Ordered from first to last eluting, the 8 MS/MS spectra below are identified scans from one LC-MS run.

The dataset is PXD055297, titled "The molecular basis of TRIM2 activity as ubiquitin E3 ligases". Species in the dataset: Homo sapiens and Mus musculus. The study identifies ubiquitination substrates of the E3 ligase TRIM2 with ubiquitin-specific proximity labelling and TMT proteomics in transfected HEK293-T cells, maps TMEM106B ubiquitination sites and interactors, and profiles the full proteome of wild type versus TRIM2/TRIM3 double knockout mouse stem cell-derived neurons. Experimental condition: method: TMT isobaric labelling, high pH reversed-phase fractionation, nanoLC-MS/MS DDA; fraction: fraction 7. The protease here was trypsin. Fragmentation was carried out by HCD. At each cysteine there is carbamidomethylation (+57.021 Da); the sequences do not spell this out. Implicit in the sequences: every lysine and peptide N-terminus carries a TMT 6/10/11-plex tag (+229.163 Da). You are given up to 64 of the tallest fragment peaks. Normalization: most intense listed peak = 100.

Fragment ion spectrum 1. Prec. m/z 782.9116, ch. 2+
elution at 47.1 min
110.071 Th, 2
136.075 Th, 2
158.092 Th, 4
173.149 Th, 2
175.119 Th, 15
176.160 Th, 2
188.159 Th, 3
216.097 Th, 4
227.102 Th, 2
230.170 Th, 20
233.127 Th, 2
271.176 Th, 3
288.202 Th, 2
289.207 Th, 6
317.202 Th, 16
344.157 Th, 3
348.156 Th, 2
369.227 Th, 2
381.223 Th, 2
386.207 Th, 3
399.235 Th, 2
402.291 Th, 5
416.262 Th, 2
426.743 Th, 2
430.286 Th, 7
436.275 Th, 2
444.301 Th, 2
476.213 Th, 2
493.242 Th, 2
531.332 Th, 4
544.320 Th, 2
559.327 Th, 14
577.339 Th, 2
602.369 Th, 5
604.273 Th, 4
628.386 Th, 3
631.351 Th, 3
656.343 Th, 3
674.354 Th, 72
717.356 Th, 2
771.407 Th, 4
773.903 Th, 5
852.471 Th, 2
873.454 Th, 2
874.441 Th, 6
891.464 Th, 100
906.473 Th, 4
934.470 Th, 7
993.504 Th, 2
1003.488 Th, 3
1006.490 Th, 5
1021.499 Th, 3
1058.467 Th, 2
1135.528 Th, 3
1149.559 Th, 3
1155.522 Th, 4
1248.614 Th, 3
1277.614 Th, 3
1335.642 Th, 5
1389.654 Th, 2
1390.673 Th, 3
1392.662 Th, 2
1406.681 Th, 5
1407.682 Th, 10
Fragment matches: Y immonium (136.08), y1-NH3 (158.09), y1 (175.12), internal SQ (216.10), whole tag (230.17), y2-NH3 (271.18), y2 (288.20), a1 (289.21), b1 (317.20), internal SQQ (344.16), internal PYS (348.16), y3-NH3 (399.24), a2 (402.29), y3 (416.26), b2 (430.29), internal PYSQ (476.21), a3 (531.33), y4 (544.32), b3 (559.33), internal PYSQQ (604.27), y5 (631.35), b4-H2O (656.34), b4 (674.35), internal PYSQQI (717.36), b5 (771.41), precursor-H2O^2 (773.90), y7-H2O (873.45), y7-NH3 (874.44), y7 (891.46), a6 (906.47), b6 (934.47), a7 (993.50), b7-H2O (1003.49), y8 (1006.49), b7 (1021.50), y9 (1135.53), b8 (1149.56), y10 (1248.61), b9 (1277.61)
Shortlist:
#1 SLEDPYSQQIR [0.99]
PTMs: only the fixed ones; Molecular formula: C65[13C]4H110N17[15N]O23; Intensity explained: 83%

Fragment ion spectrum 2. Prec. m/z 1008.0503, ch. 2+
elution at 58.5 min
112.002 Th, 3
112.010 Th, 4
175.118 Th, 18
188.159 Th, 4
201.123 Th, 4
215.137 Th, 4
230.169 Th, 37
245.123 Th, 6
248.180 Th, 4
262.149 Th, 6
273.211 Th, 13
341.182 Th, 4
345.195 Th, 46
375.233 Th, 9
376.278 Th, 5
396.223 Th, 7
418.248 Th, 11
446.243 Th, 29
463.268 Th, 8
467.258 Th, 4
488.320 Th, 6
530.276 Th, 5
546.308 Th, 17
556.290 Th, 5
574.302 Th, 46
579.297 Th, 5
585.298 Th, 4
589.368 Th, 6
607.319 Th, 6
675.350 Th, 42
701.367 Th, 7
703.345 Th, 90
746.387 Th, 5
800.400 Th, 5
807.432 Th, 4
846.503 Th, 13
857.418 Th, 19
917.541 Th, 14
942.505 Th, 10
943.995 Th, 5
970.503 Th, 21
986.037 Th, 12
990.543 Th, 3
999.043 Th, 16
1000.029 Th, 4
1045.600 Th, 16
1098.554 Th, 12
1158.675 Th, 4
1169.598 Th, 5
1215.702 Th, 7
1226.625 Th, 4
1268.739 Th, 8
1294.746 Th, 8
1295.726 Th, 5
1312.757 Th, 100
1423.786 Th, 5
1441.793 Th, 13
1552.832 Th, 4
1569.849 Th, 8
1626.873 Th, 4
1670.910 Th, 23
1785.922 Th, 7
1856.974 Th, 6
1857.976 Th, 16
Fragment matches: y1 (175.12), internal TV (201.12), internal TI (215.14), whole tag (230.17), y2-NH3 (245.12), y2 (262.15), b1 (345.20), y3 (375.23), internal PGIQ (396.22), a2 (418.25), b2 (446.24), internal PGIQA (467.26), y4 (488.32), a3 (546.31), b3-H2O (556.29), b3 (574.30), y5 (589.37), a4 (675.35), b4 (703.35), b5 (800.40), y8 (846.50), b6 (857.42), y9 (917.54), a7 (942.51), b7 (970.50), precursor-H2O^2 (999.04), y10 (1045.60), b8 (1098.55), y11 (1158.68), b9 (1169.60), y12 (1215.70), b10 (1226.63), y13-H2O (1294.75), y13-NH3 (1295.73), y13 (1312.76), y14-H2O (1423.79), y14 (1441.79), y15-NH3 (1552.83), y15 (1569.85), y16 (1670.91)
Shortlist:
#1 DTQEPGIQAGTVTIISR [0.99]
PTMs: only the fixed ones; Molecular formula: C83[13C]4H148N23[15N]O30; Intensity explained: 83%; Protein match: Nectin-2 (Nectin2, P32507)

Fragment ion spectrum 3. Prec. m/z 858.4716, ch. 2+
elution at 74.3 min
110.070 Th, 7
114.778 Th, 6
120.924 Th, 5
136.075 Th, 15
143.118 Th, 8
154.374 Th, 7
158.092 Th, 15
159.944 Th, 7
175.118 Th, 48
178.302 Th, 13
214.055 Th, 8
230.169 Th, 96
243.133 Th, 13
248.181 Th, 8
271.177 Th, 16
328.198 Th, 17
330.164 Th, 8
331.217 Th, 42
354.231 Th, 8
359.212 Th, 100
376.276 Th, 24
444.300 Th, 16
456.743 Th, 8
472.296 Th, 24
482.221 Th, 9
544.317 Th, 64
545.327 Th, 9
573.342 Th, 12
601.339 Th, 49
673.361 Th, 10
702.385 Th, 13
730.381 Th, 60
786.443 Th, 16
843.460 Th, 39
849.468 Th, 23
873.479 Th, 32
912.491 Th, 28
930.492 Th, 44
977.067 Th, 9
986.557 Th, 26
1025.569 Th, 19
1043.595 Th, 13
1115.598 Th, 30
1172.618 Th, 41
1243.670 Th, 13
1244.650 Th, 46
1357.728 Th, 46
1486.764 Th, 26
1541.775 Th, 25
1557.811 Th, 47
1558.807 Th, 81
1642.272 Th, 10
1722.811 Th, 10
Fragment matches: y1-NH3 (158.09), y1 (175.12), whole tag (230.17), internal LE (243.13), y2-NH3 (271.18), y3-NH3 (328.20), internal ELS (330.16), a1 (331.22), b1 (359.21), a2 (444.30), b2 (472.30), y5 (544.32), a3 (573.34), b3 (601.34), y6 (673.36), a4 (702.39), b4 (730.38), y7 (786.44), b5 (843.46), precursor-H2O^2 (849.47), y8 (873.48), b6-H2O (912.49), b6 (930.49), y9 (986.56), b7-H2O (1025.57), b7 (1043.60), y10 (1115.60), b8 (1172.62), b9 (1243.67), y11 (1244.65), y12 (1357.73)
Shortlist:
#1 ELEELSLEAQGIR [0.99]
PTMs: only the fixed ones; Molecular formula: C71[13C]4H127N18[15N]O26; Intensity explained: 74%; Protein match: Eukaryotic translation initiation factor 5B (Eif5b, Q05D44)

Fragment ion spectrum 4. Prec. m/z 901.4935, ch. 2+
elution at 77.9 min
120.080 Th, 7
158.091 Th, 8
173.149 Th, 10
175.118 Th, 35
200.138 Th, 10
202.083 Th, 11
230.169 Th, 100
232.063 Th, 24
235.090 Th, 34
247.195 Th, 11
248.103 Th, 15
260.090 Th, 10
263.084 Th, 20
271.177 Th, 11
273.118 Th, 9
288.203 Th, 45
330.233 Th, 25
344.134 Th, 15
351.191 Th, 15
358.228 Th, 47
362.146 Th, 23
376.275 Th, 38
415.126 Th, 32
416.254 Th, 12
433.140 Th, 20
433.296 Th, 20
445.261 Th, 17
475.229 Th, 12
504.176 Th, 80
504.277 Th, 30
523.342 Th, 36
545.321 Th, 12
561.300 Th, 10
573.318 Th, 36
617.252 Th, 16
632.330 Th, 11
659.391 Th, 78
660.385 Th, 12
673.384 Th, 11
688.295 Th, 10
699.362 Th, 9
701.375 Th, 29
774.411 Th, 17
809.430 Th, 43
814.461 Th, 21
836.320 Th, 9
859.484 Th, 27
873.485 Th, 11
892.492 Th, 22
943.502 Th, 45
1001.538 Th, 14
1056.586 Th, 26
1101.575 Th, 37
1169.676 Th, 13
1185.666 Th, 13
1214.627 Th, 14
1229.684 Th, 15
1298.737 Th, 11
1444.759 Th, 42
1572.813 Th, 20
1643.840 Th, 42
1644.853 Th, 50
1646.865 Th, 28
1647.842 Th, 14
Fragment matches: y1-NH3 (158.09), y1 (175.12), whole tag (230.17), y2-NH3 (271.18), y2 (288.20), a1 (330.23), b1 (358.23), b2 (445.26), y4 (504.28), a3 (545.32), b3 (573.32), a4 (673.38), b4 (701.38), b5 (814.46), y7 (859.48), precursor-H2O^2 (892.49), b6 (943.50), b7 (1056.59), b8 (1169.68), y10 (1229.68), y12 (1444.76)
Shortlist:
#1 QSQQLELLESELR [0.99]
PTMs: only the fixed ones; Molecular formula: C74[13C]4H133N20[15N]O27; Intensity explained: 40%

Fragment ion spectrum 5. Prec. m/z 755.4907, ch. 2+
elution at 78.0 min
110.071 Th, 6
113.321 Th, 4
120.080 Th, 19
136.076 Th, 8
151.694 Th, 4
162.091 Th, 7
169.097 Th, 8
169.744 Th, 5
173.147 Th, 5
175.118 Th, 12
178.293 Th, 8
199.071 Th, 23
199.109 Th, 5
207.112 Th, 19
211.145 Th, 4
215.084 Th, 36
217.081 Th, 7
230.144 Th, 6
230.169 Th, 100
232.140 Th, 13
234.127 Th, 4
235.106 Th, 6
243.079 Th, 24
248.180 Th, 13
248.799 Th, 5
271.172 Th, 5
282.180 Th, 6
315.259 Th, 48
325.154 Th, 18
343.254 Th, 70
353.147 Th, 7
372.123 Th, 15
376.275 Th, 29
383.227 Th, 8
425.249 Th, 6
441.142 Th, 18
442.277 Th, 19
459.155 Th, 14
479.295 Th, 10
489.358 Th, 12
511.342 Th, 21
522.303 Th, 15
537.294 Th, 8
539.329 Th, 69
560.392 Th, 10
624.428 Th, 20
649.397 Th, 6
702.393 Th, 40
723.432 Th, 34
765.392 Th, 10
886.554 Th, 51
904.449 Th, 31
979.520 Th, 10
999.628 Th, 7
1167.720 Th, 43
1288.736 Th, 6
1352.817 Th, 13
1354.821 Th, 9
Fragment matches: whole tag (230.17), internal PAL (282.18), a1 (315.26), b1 (343.25), y1 (376.28), internal ALPT (383.23), y2 (489.36), b3 (511.34), y3 (560.39), b4 (624.43), y6 (886.55), y7 (999.63), y9 (1167.72)
Shortlist:
#1 LPALPTQALK [0.99]
PTMs: only the fixed ones; Molecular formula: C65[13C]8H126N14[15N]2O17; Intensity explained: 41%

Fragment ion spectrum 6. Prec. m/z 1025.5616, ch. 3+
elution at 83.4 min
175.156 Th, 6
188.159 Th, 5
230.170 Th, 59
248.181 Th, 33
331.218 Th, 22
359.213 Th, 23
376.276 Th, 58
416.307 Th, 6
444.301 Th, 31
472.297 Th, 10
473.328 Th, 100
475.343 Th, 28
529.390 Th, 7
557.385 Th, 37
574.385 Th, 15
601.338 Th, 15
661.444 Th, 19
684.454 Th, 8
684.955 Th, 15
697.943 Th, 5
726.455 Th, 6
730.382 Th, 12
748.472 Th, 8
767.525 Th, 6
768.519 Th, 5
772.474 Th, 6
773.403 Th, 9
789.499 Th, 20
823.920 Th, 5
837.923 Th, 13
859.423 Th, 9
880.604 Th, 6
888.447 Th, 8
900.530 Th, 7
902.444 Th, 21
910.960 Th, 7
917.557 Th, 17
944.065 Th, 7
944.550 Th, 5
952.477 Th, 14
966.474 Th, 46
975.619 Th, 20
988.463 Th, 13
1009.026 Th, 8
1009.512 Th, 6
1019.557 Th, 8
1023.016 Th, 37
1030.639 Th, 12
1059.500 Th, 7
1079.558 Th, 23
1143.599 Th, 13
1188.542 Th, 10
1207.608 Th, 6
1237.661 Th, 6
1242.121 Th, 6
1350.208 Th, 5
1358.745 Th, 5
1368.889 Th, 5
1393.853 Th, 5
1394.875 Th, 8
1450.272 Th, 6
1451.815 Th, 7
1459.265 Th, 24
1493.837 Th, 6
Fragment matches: whole tag (230.17), a1 (331.22), b1 (359.21), y1 (376.28), a2 (444.30), b2 (472.30), y2 (475.34), y3-NH3 (557.39), b3 (601.34), y4 (661.44), b4 (730.38), y5-NH3 (772.47), b9^2 (773.40), y5 (789.50), b10^2 (837.92), b5 (859.42), y6-NH3 (900.53), b11^2 (902.44), y6 (917.56), y12^2 (944.07), b12^2 (966.47), b6 (988.46), precursor-H2O^3 (1019.56), b13^2 (1023.02), y7 (1030.64), b7 (1059.50), b14^2 (1079.56), b15^2 (1143.60), b8 (1188.54), b16^2 (1207.61), y17^2 (1237.66), b17-H2O^2 (1242.12), b19^2 (1350.21), y19^2 (1358.75)
Shortlist:
#1 ELEEEEAEKEEQLLQQSVVK [0.99]
PTMs: only the fixed ones; Molecular formula: C125[13C]12H227N28[15N]3O47; Intensity explained: 63%; Protein match: Phosducin-like protein 3 (Pdcl3, Q8BVF2)

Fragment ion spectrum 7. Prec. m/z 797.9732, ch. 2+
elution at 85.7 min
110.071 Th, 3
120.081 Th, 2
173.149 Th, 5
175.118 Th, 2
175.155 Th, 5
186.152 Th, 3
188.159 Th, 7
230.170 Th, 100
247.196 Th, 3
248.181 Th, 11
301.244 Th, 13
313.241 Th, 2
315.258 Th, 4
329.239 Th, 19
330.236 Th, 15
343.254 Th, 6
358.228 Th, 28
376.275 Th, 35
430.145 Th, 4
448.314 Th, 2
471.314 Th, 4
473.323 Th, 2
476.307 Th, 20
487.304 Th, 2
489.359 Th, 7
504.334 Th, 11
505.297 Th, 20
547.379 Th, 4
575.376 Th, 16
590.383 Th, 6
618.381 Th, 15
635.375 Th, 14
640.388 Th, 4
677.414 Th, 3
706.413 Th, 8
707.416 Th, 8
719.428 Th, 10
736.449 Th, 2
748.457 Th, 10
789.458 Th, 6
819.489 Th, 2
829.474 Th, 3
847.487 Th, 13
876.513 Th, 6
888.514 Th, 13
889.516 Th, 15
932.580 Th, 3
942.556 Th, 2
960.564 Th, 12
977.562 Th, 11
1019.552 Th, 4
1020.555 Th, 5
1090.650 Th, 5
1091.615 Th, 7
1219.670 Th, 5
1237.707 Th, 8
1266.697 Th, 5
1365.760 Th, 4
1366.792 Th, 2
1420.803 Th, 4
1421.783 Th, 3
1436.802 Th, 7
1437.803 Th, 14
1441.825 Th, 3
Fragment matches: F immonium (120.08), whole tag (230.17), a1 (330.24), b1 (358.23), y1 (376.28), y2-NH3 (487.30), y2 (504.33), b2 (505.30), a3 (590.38), b3 (618.38), y3 (635.38), b4 (719.43), y4 (748.46), precursor-NH3^2 (789.46), a5 (819.49), b5-H2O (829.47), b5 (847.49), y5 (876.51), a6 (932.58), b6-H2O (942.56), b6 (960.56), y6 (977.56), y7 (1090.65), b7 (1091.62), b8 (1219.67), y8 (1237.71)
Shortlist:
#1 QFLTQLMQK [0.99]
PTMs: only the fixed ones; Molecular formula: C67[13C]8H125N15[15N]2O18S; Intensity explained: 59%

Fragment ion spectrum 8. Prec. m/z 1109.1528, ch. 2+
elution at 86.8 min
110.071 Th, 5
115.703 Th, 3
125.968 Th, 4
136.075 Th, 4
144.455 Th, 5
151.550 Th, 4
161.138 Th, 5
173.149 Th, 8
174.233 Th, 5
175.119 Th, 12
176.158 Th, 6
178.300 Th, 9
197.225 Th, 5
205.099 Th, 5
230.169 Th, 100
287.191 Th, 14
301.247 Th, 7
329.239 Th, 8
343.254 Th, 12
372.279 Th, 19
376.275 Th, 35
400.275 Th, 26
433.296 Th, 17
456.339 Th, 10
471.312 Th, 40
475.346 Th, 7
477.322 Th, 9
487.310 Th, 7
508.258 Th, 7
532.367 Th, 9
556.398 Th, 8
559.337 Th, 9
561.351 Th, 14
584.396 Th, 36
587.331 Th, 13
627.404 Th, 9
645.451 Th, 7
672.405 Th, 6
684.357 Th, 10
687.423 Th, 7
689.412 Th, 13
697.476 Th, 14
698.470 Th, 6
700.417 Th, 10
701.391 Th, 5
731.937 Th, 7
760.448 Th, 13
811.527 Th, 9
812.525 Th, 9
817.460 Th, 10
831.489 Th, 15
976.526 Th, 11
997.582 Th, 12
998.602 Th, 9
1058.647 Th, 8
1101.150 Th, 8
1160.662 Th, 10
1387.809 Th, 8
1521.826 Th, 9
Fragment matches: Y immonium (136.08), whole tag (230.17), b1 (287.19), a2 (372.28), y1 (376.28), b2 (400.28), y2 (433.30), b3 (471.31), a4 (556.40), y3 (561.35), b4 (584.40), y4 (689.41), b5 (697.48), y5 (760.45), b6 (811.53), b6 isotope (812.53), y13^2 (817.46), y6 (831.49), b8 (997.58), b9 (1160.66)
Shortlist:
#1 GLALLNGEYLLAAQQGK [0.99]
PTMs: only the fixed ones; Molecular formula: C95[13C]8H171N23[15N]2O28; Intensity explained: 59%; Protein match: WD repeat-containing protein 18 (Wdr18, Q4VBE8)